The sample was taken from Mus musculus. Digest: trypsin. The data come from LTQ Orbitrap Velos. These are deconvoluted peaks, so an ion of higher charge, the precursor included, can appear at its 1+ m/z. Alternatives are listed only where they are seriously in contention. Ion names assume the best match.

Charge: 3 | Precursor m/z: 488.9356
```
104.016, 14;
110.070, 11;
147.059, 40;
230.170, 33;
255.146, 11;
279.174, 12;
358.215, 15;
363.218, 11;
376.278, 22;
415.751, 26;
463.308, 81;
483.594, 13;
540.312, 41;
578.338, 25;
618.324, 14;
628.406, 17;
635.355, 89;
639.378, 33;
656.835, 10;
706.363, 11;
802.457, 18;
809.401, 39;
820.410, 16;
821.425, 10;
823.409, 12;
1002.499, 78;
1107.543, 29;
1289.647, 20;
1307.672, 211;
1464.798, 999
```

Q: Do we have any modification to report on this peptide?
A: Modified: yes (a TMT 6/10/11-plex tag on the N-terminus, propionamide on C5 and a TMT 6/10/11-plex tag on K9).

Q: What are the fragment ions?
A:
376.278: y1 +K(tmt)
463.308: y2 +S
578.338: y3 +D
635.355: y4 +G
809.401: y5 +C(pam)
279.174: b3^2 +(tmt)-RGN
1002.499: b7
618.324: y4-17
540.312: b3-17
639.378: b4-17
1464.798: precursor
230.170: tag ion

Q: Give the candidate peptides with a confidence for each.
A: (tmt)-RGNVC(pam)GDSK(tmt)
Posterior probability: 99%

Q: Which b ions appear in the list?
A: b3 and b7.

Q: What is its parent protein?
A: Elongation factor 1-alpha 2 (Eef1a2, P62631), residues 322 to 330.

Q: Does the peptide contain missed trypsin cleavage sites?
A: Count: 1. Location: after R1.